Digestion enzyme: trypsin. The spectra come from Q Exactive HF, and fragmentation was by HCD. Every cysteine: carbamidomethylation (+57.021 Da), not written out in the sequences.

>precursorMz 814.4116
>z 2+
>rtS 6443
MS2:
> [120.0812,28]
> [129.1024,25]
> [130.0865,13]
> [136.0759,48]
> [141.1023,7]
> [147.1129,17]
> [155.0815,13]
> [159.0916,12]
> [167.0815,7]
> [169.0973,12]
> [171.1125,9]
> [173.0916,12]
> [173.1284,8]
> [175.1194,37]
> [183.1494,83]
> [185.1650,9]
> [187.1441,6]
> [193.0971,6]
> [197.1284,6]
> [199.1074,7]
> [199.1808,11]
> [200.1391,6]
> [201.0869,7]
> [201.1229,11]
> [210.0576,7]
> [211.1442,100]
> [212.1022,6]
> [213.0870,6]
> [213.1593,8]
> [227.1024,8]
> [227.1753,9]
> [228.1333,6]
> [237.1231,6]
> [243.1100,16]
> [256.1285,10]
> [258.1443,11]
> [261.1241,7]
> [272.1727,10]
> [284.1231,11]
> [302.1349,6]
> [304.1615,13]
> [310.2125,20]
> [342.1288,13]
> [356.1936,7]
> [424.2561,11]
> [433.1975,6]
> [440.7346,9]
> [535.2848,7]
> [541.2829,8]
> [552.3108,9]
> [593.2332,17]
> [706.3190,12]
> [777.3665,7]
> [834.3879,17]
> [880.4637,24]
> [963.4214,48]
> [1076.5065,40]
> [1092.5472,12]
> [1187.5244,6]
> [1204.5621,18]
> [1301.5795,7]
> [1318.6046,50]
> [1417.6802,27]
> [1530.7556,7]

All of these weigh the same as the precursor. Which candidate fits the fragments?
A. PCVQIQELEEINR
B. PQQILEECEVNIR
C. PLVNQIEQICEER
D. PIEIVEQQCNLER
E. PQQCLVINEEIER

(C)

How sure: 99%
Matched peaks:
y1: 175.1194
a2: 183.1494
internal LV-CO: 185.1650
b2: 211.1442
internal LV: 213.1593
internal NQ: 243.1100
y2: 304.1615
b3: 310.2125
internal NQI: 356.1936
b4: 424.2561
b5-NH3: 535.2848
b5: 552.3108
y4: 593.2332
y5: 706.3190
y7: 963.4214
y8: 1076.5065
y9-NH3: 1187.5244
y9: 1204.5621
y10-NH3: 1301.5795
y10: 1318.6046
y11: 1417.6802
y12: 1530.7556